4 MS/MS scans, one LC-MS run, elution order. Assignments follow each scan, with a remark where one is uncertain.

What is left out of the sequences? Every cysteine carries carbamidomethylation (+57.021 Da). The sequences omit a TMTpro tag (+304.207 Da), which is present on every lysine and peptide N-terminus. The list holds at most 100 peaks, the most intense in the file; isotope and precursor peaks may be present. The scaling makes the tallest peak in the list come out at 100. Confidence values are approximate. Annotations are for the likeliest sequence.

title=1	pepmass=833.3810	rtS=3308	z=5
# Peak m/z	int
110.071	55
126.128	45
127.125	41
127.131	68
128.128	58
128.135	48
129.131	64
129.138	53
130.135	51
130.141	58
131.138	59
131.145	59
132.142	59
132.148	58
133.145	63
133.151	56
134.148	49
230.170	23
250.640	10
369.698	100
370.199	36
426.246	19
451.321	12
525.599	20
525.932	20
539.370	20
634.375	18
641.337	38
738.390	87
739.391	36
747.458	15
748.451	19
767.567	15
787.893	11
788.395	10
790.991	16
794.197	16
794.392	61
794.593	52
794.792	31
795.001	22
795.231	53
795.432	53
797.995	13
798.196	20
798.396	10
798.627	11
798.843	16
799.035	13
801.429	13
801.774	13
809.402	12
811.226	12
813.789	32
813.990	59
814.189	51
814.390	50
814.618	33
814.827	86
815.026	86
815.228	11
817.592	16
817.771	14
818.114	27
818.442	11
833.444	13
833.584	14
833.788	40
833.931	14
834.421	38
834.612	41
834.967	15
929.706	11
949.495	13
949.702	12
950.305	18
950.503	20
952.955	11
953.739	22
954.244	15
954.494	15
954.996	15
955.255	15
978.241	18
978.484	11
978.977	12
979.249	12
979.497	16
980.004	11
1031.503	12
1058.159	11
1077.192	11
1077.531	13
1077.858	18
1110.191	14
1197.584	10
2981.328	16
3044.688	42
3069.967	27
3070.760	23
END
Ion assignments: 426.246 y4, 641.337 y7 +GAS, 738.390 y8 +P, 369.698 y8(2+), 787.893 y16(2+), 525.599 y16(3+), 634.375 b3 +ESL, 747.458 b4 +L, 795.432 b9(2+), 813.789 precursor-H3PO4(5+), 110.071 imm. H, 126.128 reporter, 127.125 reporter, 127.131 reporter, 128.128 reporter, 128.135 reporter, 129.131 reporter, 129.138 reporter, 130.135 reporter, 130.141 reporter, 131.138 reporter, 131.145 reporter, 132.142 reporter, 132.148 reporter, 133.145 reporter, 133.151 reporter, 134.148 reporter, 370.199 y8(2+) 13C, 525.932 y16(3+) 13C, 739.391 y8 13C, 788.395 y16(2+) 13C, 813.990 precursor-H3PO4(5+) 13C, 814.189 precursor-H3PO4(5+) 13C2, 814.390 precursor-H3PO4(5+) 13C3
Possible peptides:
#1 ESLLS[Phospho]GEGKGS[Phospho]TDDEAEDSRPNSGTHPGASPGPR [0.55]
#2 ESLLS[Phospho]GEGKGST[Phospho]DDEAEDSRPNSGTHPGASPGPR [0.25]
#3 ESLLSGEGKGS[Phospho]T[Phospho]DDEAEDSRPNSGTHPGASPGPR [0.05]
The peaks do not settle the modification site.

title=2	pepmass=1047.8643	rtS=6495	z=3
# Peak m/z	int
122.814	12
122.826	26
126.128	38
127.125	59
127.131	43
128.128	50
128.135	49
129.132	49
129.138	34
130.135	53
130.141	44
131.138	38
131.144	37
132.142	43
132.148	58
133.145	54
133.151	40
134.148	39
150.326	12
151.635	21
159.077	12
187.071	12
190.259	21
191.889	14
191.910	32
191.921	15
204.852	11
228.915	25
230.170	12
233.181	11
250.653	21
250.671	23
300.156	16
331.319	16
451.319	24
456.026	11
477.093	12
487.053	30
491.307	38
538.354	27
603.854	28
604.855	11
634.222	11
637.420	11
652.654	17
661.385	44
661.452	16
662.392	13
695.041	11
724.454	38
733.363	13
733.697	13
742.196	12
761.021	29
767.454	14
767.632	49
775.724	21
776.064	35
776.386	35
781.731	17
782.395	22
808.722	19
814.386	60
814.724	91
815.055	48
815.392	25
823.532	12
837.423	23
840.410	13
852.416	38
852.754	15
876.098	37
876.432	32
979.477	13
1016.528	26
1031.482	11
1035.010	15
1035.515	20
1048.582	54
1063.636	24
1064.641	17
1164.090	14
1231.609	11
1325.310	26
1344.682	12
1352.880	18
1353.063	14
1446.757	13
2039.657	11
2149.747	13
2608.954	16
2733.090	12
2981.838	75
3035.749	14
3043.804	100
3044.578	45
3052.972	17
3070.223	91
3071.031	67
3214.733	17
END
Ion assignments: 451.319 y1 +K, 538.354 y2 +S, 637.420 y3 +V, 724.454 y4 +S, 1063.636 y7 +PEI, 661.385 b4, 1016.528 b7 +PEE, 1231.609 b9 +QS, 1344.682 b10 +L, 840.410 y13-NH3(2+), 126.128 reporter, 127.125 reporter, 127.131 reporter, 128.128 reporter, 128.135 reporter, 129.132 reporter, 129.138 reporter, 130.135 reporter, 130.141 reporter, 131.138 reporter, 131.144 reporter, 132.142 reporter, 132.148 reporter, 133.145 reporter, 133.151 reporter, 134.148 reporter, 662.392 b4 13C, 1064.641 y7 13C
Possible peptides:
#1 EGGLPEEQSLTPS[Phospho]PSANPEISVSK [0.65]
#2 EGGLPEEQSLTPSPS[Phospho]ANPEISVSK [0.20]
#3 EGGLPEEQSLT[Phospho]PSPSANPEISVSK [0.05]
The peaks do not settle the modification site.

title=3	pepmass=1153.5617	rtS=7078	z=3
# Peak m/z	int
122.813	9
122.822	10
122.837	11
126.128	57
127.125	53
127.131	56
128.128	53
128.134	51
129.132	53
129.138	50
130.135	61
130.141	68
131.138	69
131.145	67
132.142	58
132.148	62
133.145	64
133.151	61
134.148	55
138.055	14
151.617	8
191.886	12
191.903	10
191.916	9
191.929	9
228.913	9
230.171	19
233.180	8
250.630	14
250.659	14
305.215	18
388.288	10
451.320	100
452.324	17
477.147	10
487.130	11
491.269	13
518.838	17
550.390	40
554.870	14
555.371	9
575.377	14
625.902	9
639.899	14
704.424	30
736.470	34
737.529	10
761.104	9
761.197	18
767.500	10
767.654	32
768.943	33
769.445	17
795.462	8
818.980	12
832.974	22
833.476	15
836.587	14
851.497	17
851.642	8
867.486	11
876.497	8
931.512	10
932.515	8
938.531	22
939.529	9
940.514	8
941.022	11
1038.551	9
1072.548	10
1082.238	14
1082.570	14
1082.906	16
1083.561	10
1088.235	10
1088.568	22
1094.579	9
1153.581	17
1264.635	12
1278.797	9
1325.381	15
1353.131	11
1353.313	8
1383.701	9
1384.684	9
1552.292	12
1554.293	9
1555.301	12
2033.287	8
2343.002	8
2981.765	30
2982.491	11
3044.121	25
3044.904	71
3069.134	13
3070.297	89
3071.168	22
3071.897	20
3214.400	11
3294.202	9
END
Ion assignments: 451.320 y1 +K, 550.390 y2 +V, 736.470 y3 +W, 851.497 y4 +D, 938.531 y5 +S, 836.587 b2 +KV, 518.838 b4(2+) +AE, 575.377 b5(2+) +L, 1278.797 b6 +E, 639.899 b6(2+), 704.424 b7(2+) +E, 768.943 b8(2+) +E, 832.974 b9(2+) +Q, 867.486 b10-H3PO4(2+), 931.512 b11-H3PO4(2+), 305.215 whole tag, 126.128 reporter, 127.125 reporter, 127.131 reporter, 128.128 reporter, 128.134 reporter, 129.132 reporter, 129.138 reporter, 130.135 reporter, 130.141 reporter, 131.138 reporter, 131.145 reporter, 132.142 reporter, 132.148 reporter, 133.145 reporter, 133.151 reporter, 134.148 reporter, 452.324 y1 13C, 769.445 b8(2+) 13C, 833.476 b9(2+) 13C, 939.529 y5 13C
Possible peptides:
#1 KVAELEEEQS[Phospho]QGSS[Phospho]SYSDWVK [0.15]
#2 KVAELEEEQS[Phospho]QGS[Phospho]SSYSDWVK [0.15]
#3 KVAELEEEQS[Phospho]QGSSSY[Phospho]SDWVK [0.10]
#4 KVAELEEEQS[Phospho]QGSSS[Phospho]YSDWVK [0.10]
The peaks do not settle the modification site.

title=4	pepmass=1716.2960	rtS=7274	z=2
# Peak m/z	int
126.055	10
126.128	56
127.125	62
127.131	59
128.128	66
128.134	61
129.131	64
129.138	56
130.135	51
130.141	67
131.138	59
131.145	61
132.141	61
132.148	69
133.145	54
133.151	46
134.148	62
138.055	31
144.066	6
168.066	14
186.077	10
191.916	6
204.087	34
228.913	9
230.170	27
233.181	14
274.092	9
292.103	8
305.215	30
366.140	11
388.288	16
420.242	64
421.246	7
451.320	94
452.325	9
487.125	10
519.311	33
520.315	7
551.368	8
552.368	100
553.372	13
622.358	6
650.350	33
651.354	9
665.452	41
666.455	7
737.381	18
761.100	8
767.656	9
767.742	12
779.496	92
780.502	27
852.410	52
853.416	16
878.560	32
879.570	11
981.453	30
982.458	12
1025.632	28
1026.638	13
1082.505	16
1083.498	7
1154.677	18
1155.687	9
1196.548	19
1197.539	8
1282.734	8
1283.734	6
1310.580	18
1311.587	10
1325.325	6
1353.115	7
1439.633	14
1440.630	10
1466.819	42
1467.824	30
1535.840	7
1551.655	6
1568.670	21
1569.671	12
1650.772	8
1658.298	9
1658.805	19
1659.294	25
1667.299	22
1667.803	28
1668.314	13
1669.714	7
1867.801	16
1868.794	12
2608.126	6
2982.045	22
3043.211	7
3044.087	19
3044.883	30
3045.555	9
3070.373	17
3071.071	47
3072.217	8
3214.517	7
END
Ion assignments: 451.320 y1 +K, 552.368 y2 +T, 665.452 y3 +I, 779.496 y4 +N, 878.560 y5 +V, 1025.632 y6 +F, 1154.677 y7 +E, 1282.734 y8 +Q, 1466.819 y10 +PS, 420.242 b1 +D, 519.311 b2 +V, 650.350 b3 +M, 737.381 b4 +S, 852.410 b5 +D, 981.453 b6 +E, 1082.505 b7 +T, 1196.548 b8 +N, 1310.580 b9 +N, 1439.633 b10 +E, 1568.670 b11 +E, 1669.714 b12 +T, 1535.840 y11-H3PO4, 1551.655 b11-NH3, 622.358 a3, 1667.299 precursor-H3PO4(2+), 305.215 whole tag, 126.128 reporter, 127.125 reporter, 127.131 reporter, 128.128 reporter, 128.134 reporter, 129.131 reporter, 129.138 reporter, 130.135 reporter, 130.141 reporter, 131.138 reporter, 131.145 reporter, 132.141 reporter, 132.148 reporter, 133.145 reporter, 133.151 reporter, 134.148 reporter, 421.246 b1 13C, 452.325 y1 13C, 520.315 b2 13C, 553.372 y2 13C, 651.354 b3 13C, 666.455 y3 13C, 780.502 y4 13C, 853.416 b5 13C, 879.570 y5 13C, 982.458 b6 13C, 1026.638 y6 13C, 1155.687 y7 13C, 1283.734 y8 13C, 1311.587 b9 13C, 1440.630 b10 13C, 1467.824 y10 13C, 1569.671 b11 13C, 1667.803 precursor-H3PO4(2+) 13C, 1668.314 precursor-H3PO4(2+) 13C2
Possible peptides:
#1 DVMSDETNNEETES[Phospho]PSQEFVNITK [0.99]

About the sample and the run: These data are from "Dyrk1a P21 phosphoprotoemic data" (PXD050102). The biological source of the sample is Mus musculus. The study characterises knock-in mice carrying a human autism-linked Dyrk1a frameshift mutation (I48K) and tests whether early chronic lithium treatment rescues their phenotypes. Whole-brain phospho-proteomes were compared between wild-type and mutant mice, vehicle- or lithium-treated, at postnatal day 21. Only two fraction runs are deposited, so each run likely holds several conditions. Whole brains snap-frozen, trypsin-digested, fractionated by solid-phase extraction; phosphopeptides enriched by site-specific antibody immunoaffinity (protein A beads); LC-MS/MS on Orbitrap Fusion. Sample details: material: whole brain; time: postnatal day 21; extract: phosphopeptide immunoaffinity enrichment. Digestion was done with trypsin. These are HCD spectra acquired on Orbitrap Fusion.